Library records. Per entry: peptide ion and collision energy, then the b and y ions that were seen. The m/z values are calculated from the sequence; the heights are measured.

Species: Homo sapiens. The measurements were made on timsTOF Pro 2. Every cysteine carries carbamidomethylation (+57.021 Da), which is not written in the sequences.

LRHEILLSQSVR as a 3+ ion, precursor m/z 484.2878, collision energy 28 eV
(268.651,24) b4++
(274.187,7) y2
(325.193,35) b5++
(361.219,29) y3
(381.735,36) b6++
(407.251,32) b3
(481.793,14) b8++
(489.278,22) y4
(536.294,100) b4
(576.310,81) y5
(649.378,39) b5
(689.394,67) y6
(762.462,9) b6
(802.478,22) y7
(915.562,33) y8

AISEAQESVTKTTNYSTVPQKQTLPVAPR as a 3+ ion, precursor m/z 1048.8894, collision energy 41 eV
(401.203,40) b4
(617.867,76) y11++
(730.865,100) b14++
(1165.147,96) y21++
(1234.727,93) y11
(1245.632,38) b12
(1273.185,71) y23++
(1337.214,49) y24++
(1437.254,42) y26++
(1521.875,24) y14

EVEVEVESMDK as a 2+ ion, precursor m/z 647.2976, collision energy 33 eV
(358.161,100) b3
(457.229,26) b4
(480.212,80) y4
(586.272,46) b5
(609.255,57) y5
(685.340,50) b6
(708.323,87) y6
(837.366,59) y7
(901.415,38) b8
(936.434,47) y8
(1065.477,9) y9

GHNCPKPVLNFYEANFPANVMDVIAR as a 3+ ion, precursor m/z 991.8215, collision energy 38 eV
(246.156,40) y2
(309.131,20) b3
(359.240,11) y3
(458.309,55) y4
(469.161,9) b4
(543.292,80) y10++
(559.282,20) b10++
(573.336,42) y5
(616.826,73) y11++
(632.816,31) b11++
(673.848,41) y12++
(694.309,20) b6
(704.376,41) y6
(709.366,23) y13++
(714.348,22) b12++
(773.888,43) y14++
(778.869,53) b13++
(803.444,9) y7
(814.388,28) b14++
(855.419,68) y15++
(871.409,33) b15++
(890.430,37) b8
(917.487,47) y8
(928.954,49) y16++
(944.944,99) b16++
(988.524,32) y9
(993.470,20) b17++
(1003.514,52) b9
(1085.577,100) y10
(1117.557,9) b10
(1135.544,22) b20++
(1140.578,8) y20++
(1232.646,25) y11
(1258.578,53) b22++
(1264.625,34) b11
(1308.112,9) b23++
(1346.688,10) y12
(1364.654,9) b24++
(1417.726,20) y13
(1427.689,26) b12
(1546.768,9) y14
(1556.731,9) b13
(1627.769,16) b14

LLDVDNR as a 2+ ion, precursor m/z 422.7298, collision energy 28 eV
(175.119,86) y1
(289.162,67) y2
(342.202,9) b3
(404.189,73) y3
(503.257,77) y4
(618.284,100) y5
(731.368,75) y6

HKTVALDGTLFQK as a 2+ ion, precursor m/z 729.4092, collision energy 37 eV
(266.161,100) b2
(275.171,42) y2
(367.209,44) b3
(466.277,65) b4
(535.324,60) y4
(537.314,49) b5
(636.372,75) y5
(650.398,68) b6
(693.393,35) y6
(765.425,65) b7
(808.420,79) y7
(921.504,23) y8
(923.495,37) b9
(992.541,19) y9
(1091.609,37) y10
(1183.647,74) b11
(1192.657,42) y11
(1311.706,65) b12
(1320.752,81) y12

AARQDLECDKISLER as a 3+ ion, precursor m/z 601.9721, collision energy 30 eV
(373.232,65) y6++
(417.246,17) y3
(427.241,24) b4
(472.716,15) b8++
(504.278,100) y4
(510.761,9) y8++
(542.268,23) b5
(575.282,31) y9++
(617.362,7) y5
(650.819,22) b11++
(655.352,7) b6
(745.457,27) y6
(784.395,28) b7
(1059.452,7) b9

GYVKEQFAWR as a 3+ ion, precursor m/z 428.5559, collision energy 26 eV
(361.198,36) y2
(432.235,100) y3
(448.255,59) b4
(482.754,48) y7++
(532.288,36) y8++
(577.298,27) b5
(579.304,44) y4
(705.357,35) b6
(707.362,90) y5
(836.405,56) y6

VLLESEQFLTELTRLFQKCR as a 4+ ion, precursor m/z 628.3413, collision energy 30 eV
(463.245,47) y3
(542.318,48) b5
(554.806,81) y8++
(591.303,61) y4
(611.348,100) y9++
(671.361,31) b6
(675.869,80) y10++
(726.393,86) y11++
(782.935,67) y12++
(799.420,34) b7
(856.469,64) y13++
(920.499,51) y14++
(985.020,30) y15++
(1028.536,46) y16++
(1093.057,58) y17++

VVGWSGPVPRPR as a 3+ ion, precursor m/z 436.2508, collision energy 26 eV
(199.144,67) b2
(389.738,63) y7++
(433.254,100) y8++
(525.326,16) y4
(526.293,99) y9++
(554.804,77) y10++
(586.298,28) b6
(604.338,48) y11++
(721.447,28) y6
(865.500,30) y8